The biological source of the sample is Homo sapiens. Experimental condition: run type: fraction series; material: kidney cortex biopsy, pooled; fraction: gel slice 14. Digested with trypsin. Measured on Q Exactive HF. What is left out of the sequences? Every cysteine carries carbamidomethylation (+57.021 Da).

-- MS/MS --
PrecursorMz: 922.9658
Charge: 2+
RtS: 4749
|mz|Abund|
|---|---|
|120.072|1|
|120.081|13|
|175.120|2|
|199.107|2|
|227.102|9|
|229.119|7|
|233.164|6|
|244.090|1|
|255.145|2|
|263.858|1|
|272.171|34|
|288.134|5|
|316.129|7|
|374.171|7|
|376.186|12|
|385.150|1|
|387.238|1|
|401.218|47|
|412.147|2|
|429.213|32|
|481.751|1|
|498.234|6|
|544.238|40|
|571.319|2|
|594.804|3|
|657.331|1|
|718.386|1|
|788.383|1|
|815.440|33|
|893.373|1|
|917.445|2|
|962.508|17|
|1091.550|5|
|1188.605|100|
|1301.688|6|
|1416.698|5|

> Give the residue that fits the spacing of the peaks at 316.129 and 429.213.
The gap equals 113.084 and corresponds to leucine or isoleucine (L/I), which has a residue mass of 113.084.

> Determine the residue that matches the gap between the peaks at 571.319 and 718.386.
For a gap of 147.067, the match is phenylalanine (F), with residue mass 147.068.

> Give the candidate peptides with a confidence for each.
[Gln->pyro-Glu]-QGFIDLPEFPFGLEPR
Confidence: confident, 99%
Other possibilities: none

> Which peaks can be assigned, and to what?
120.081 (imm F); 175.120 (y1); 199.107 (internal PE-CO); 227.102 (internal PE); 229.119 (internal ID); 255.145 (y2-NH3); 272.171 (y2); 288.134 (a3); 316.129 (b3); 374.171 (internal PEF); 376.186 (internal FID); 401.218 (y3); 429.213 (b4); 544.238 (b5); 571.319 (y5); 594.804 (y10²⁺); 718.386 (y6); 815.440 (y7); 962.508 (y8); 1091.550 (y9); 1188.605 (y10); 1301.688 (y11)

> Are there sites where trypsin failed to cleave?
Missed sites: 0.